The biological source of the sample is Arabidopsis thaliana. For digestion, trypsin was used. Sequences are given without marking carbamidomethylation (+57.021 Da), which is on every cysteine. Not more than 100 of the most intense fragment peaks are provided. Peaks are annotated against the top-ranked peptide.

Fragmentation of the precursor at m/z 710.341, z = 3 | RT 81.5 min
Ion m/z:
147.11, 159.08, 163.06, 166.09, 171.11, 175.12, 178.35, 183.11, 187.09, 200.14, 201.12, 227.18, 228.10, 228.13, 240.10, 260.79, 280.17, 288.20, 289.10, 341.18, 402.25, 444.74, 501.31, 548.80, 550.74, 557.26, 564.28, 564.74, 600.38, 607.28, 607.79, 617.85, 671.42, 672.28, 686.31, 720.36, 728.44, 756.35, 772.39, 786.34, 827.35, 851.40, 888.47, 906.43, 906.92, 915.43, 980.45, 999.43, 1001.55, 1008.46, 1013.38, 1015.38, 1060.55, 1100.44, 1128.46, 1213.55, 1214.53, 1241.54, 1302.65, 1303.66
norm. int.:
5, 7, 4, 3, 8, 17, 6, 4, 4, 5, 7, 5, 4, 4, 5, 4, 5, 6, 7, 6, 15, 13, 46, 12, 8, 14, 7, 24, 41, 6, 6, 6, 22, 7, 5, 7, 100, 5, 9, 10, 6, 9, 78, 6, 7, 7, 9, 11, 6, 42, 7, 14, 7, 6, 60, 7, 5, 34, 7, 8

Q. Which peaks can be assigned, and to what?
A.
ion	m/z
y1	175.12
y2	288.20
y3	402.25
y4	501.31
y5	600.38
y6	671.42
y7	728.44
y8	888.47
y8++	444.74
y9	1001.55
y12	1302.65
y13++	720.36
y15++	851.40
y16++	915.43
y18++	1008.46
b2	171.11
b9	999.43
b10	1128.46
b10++	564.74
b11	1241.54
y16-H2O++	906.43
y16-NH3++	906.92
b5-H2O	557.26
a11	1213.55
NI-CO internal	200.14
NI internal	228.13
CGA internal	289.10
y12 isotope	1303.66

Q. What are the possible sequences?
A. IGEQFDHGDEICGAVVNIR, probability 0.99

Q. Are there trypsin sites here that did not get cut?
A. It has none.

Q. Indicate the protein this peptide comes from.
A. Eukaryotic translation initiation factor 4E-1 (EIF4E1, O23252), residues 160 to 178 (other genes whose proteins hold it: 2).

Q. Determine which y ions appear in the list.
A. y1, y2, y3, y4, y5, y6, y7, y8, y9, y12, y13, y15, y16 and y18.

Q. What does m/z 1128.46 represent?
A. At m/z 1128.46: b10, corresponding to the first 10 residues (IGEQFDHGDE), charge 1+.